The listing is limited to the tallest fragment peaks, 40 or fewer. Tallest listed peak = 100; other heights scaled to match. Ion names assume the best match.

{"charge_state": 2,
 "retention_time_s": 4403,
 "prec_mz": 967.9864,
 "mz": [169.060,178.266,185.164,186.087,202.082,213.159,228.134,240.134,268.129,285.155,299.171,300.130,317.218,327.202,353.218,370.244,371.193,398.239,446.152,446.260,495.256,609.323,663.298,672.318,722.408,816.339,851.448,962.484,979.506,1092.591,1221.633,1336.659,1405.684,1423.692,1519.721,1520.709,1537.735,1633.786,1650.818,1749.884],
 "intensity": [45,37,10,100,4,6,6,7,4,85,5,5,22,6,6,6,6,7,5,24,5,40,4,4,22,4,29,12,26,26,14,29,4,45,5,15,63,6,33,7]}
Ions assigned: 317.218 -> y(3) +GLK, 446.260 -> y(4) +E, 609.323 -> y(5) +Y, 722.408 -> y(6) +L, 851.448 -> y(7) +E, 979.506 -> y(8) +Q, 1092.591 -> y(9) +L, 1221.633 -> y(10) +E, 1336.659 -> y(11) +D, 1423.692 -> y(12) +S, 1537.735 -> y(13) +N, 1650.818 -> y(14) +L, 1749.884 -> y(15) +V, 186.087 -> b(2) +GQ, 285.155 -> b(3) +V, 398.239 -> b(4) +L, 962.484 -> y(8)-17, 1405.684 -> y(12)-18, 1519.721 -> y(13)-18, 1520.709 -> y(13)-17, 1633.786 -> y(14)-17, 169.060 -> b(2)-17, 268.129 -> b(3)-17, 495.256 -> b(5)-17, 370.244 -> a(4), 185.164 -> internal VL-28, 202.082 -> internal NS, 213.159 -> internal VL, 228.134 -> internal QV, 327.202 -> internal VLN, 371.193 -> internal ELQ, 446.152 -> internal NSDE
Likeliest peptide: GQVLNSDELQELYEGLK (0.99)
PTMs: none
Chemical formula: C84H135N21O31
Monoisotopic mass: 1933.9633 Da
Explained intensity: 91%
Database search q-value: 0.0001
Residues whose order the peaks leave open: G1-Q2, G15-K17

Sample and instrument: Putamen and entorhinal cortex patches lysed in RIPA; 5 µg protein short SDS-PAGE, in-gel trypsin digestion, peptide extraction; label-free LC-MS/MS on Orbitrap Fusion Lumos. Cleavage enzyme: trypsin. Instrument used: Orbitrap Fusion Lumos. Fragmentation used: HCD.